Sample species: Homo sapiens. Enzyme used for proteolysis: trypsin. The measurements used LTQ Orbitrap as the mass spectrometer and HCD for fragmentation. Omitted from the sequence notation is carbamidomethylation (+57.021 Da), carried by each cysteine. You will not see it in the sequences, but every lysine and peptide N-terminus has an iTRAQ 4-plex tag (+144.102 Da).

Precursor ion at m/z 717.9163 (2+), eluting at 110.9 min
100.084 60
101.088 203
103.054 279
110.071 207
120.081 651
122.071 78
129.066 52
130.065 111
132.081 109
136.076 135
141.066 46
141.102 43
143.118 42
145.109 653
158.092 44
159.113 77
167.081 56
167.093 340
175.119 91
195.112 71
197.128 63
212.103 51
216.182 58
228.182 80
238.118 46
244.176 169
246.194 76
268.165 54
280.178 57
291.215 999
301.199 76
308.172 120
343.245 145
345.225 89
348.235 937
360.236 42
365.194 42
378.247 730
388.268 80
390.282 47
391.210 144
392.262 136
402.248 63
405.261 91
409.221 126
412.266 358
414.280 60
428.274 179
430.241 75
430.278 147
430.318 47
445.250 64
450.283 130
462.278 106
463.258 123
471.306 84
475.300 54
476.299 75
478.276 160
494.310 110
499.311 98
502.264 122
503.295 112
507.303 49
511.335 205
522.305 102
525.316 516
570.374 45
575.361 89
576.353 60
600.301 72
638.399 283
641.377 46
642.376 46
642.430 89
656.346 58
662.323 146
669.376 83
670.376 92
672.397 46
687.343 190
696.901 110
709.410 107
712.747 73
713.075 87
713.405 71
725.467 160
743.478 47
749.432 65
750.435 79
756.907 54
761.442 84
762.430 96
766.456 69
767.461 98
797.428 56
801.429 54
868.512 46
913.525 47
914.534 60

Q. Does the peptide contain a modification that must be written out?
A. No, none to report.

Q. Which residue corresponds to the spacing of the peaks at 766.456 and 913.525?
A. gap=147.069; residue=phenylalanine (F); residue mass=147.068

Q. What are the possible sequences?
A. YTLFQIFSK
P(correct): 0.99
Lower-ranked matches: none close

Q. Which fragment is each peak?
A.
ion	m/z
y1+	291.215
y2+	378.247
y3+	525.316
y4+	638.399
y5+	766.456
y6+	913.525
b1+	308.172
b2+	409.221
b3+	522.305
b4+	669.376
b5+	797.428
y2-H2O+	360.236
y3-H2O+	507.303
y5-NH3+	749.432
b2-H2O+	391.210
a1+	280.178
a3+	494.310
a4+	641.377
imm F	120.081
imm Y	136.076
cleaved tag	145.109

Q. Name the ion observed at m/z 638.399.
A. The m/z 638.399 peak is y4+, meaning the last 4 residues (IFSK), charge 1+.

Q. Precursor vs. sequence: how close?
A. With a calculated m/z of 717.9154, the error comes to +1.3 ppm.